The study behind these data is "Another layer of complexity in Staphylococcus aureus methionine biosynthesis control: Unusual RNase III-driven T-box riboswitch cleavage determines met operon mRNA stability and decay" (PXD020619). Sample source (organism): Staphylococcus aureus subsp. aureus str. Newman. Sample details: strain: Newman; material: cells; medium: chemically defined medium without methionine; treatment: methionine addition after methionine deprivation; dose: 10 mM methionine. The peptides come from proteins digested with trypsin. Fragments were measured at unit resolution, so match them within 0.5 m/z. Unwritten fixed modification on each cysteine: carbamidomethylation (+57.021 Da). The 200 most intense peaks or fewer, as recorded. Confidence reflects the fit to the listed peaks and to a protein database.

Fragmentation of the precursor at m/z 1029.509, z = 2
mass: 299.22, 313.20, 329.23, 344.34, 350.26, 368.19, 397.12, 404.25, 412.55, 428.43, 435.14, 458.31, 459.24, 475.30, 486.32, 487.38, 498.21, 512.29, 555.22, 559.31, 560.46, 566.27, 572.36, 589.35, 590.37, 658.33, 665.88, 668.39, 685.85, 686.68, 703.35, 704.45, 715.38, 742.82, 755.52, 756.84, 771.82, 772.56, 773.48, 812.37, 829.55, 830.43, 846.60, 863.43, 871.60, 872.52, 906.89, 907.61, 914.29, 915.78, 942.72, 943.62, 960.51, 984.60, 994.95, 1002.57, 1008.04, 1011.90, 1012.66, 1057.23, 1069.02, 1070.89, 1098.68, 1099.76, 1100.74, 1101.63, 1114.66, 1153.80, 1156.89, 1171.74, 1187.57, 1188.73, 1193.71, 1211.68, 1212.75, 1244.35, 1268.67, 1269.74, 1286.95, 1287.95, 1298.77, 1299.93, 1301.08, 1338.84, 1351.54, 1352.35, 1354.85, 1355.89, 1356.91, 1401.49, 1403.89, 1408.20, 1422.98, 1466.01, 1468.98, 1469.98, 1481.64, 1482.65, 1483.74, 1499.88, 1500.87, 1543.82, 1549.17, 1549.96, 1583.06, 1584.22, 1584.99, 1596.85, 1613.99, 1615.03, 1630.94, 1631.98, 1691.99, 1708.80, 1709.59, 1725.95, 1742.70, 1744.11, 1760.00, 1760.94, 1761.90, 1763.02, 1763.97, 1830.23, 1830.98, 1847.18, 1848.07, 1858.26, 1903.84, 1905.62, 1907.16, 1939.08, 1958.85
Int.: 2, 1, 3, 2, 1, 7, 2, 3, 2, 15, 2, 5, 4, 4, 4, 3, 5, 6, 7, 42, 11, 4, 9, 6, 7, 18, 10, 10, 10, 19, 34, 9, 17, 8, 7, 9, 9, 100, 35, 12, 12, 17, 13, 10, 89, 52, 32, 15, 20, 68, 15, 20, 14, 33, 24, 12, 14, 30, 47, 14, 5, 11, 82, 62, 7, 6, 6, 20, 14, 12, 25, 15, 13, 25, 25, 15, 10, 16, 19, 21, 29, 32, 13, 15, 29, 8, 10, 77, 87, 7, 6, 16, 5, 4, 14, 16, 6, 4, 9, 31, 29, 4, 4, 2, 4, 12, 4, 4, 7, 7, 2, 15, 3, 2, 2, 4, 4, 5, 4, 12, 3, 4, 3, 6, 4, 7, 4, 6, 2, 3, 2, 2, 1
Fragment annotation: 299.22 = y3, 428.43 = y4, 458.31 = b4-H2O, 559.31 = y5, 560.46 = y5 13C, 572.36 = b5-H2O, 590.37 = b5, 658.33 = y6, 703.35 = b6, 704.45 = b6 13C, 755.52 = y7-NH3, 772.56 = y7, 773.48 = y7 13C, 829.55 = b8-H2O, 830.43 = b8-NH3, 871.60 = y8, 872.52 = y8 13C, 915.78 = y17^2+, 943.62 = b9-NH3, 960.51 = b9, 984.60 = y9, 1098.68 = y10, 1099.76 = y10 13C, 1187.57 = b11, 1188.73 = b11 13C, 1193.71 = y11-H2O, 1211.68 = y11, 1268.67 = b12-H2O, 1269.74 = b12-NH3, 1286.95 = b12, 1298.77 = y12, 1338.84 = y13-NH3, 1355.89 = y13, 1468.98 = y14, 1469.98 = y14 13C, 1499.88 = b14, 1500.87 = b14 13C, 1583.06 = y15, 1613.99 = b15-NH3, 1615.03 = b15-NH3 13C, 1630.94 = b15, 1725.95 = y16-NH3, 1760.00 = b16, 1903.84 = b18
Candidate: DISCNLGSLNIVNVMESGK(+8) - 99%
PTMs: a heavy SILAC label on K19; Elemental formula: C78[13C]6H144N22[15N]2O31S2; Monoisotopic mass: 2057.0013 Da; Explained intensity: 55%; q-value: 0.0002; Source protein: Ribonucleoside-diphosphate reductase (nrdE, A0A0H3KF30); Taxon: Staphylococcus aureus; Precursor neutral mass: 2057.003 Da; Order not fixed by the main ion series: D1-I2, S3-C4, S17-G18